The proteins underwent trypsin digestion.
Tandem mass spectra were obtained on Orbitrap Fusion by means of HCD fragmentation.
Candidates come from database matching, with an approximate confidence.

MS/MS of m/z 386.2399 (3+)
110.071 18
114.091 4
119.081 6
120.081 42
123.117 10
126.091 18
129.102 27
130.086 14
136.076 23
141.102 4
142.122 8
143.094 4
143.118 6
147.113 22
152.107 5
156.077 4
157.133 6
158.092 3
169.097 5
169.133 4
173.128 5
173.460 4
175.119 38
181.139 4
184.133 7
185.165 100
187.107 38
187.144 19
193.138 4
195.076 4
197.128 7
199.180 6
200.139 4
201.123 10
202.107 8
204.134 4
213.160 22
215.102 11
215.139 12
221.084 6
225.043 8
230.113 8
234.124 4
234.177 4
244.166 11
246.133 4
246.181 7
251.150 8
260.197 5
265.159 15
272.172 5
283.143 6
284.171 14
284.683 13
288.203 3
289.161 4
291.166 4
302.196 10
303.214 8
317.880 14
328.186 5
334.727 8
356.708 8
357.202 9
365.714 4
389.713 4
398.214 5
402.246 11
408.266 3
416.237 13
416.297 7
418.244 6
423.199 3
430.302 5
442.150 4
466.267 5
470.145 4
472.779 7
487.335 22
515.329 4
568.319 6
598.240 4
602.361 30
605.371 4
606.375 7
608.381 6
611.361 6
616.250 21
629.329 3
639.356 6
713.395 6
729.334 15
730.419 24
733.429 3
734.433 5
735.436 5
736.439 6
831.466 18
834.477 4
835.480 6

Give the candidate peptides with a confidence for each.
LVLTQDAIKR (confidence 0.99)

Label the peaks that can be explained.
{"158.09": "y1-NH3", "175.12": "y1", "185.17": "a2", "200.14": "y3-NH3(2+)", "213.16": "b2", "303.21": "y2", "356.71": "y6-H2O(2+)", "357.20": "y6-NH3(2+)", "365.71": "y6(2+)", "416.24": "y7(2+)", "416.30": "y3", "472.78": "y8(2+)", "487.34": "y4", "602.36": "y5", "713.40": "y6-NH3", "730.42": "y6", "831.47": "y7"}

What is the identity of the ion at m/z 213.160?
m/z 213.160 is labelled b2, which refers to the first 2 residues (LV), charge 1+.

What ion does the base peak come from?
The ion at m/z 185.165 is a2, corresponding to the first 2 residues (LV), charge 1+, minus CO.

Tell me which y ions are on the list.
y1, y2, y3, y4, y5, y6, y7 and y8.